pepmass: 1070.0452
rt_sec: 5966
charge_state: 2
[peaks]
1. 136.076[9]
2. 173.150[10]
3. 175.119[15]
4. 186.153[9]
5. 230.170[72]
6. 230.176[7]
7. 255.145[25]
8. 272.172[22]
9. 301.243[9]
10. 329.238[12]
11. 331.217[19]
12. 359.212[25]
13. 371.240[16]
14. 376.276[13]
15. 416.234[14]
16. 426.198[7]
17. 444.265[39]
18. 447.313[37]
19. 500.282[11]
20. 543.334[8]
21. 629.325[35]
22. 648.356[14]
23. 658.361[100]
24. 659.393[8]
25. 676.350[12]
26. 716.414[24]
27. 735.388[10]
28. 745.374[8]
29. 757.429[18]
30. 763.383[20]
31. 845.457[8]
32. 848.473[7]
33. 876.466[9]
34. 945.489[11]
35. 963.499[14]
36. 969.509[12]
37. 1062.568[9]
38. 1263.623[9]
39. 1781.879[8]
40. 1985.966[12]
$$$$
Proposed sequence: [+229.1629]-EGPYSISVLYGDEEVPR (99%)
Mods: a TMT 6/10/11-plex tag on the N-terminus | Precursor mass error: +1.1 ppm | Share of listed intensity explained: 53% | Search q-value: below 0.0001 | From protein: Filamin-A (FLNA, P21333) | Location: 1516-1532 | Species: Homo sapiens | Observed mass: 2138.076 Da
Explained peaks: y1 175.119 | y2 272.172 | y3 371.240 | y4 500.282 | y5 629.325 | y11 1263.623 | b1 359.212 | b2 416.234 | b4 676.350 | b5 763.383 | b6 876.466 | b7 963.499 | b8 1062.568 | y2-NH3 255.145 | b5-H2O 745.374 | b7-H2O 945.489 | a1 331.217 | a4 648.356 | a5 735.388 | a6 848.473 | imm Y 136.076 | whole tag 230.170
Probably co-isolated: [+229.1629]-VDVDVPDVNIEGPDAK[+229.1629], 2+, precursor 1070.58. Ions: y1 376.276 | b2 444.265 | y2 447.313 | b3 543.334 | b4 658.361 | y4 659.393 | y5 716.414 | b5 757.429 | y6 845.457 | b7 969.509

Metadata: Material from Homo sapiens was analysed. Sample details: run type: fraction series; material: cells; fraction: 2. Protease for the digest: trypsin. Mass spectrometer Q Exactive HF, fragmentation HCD.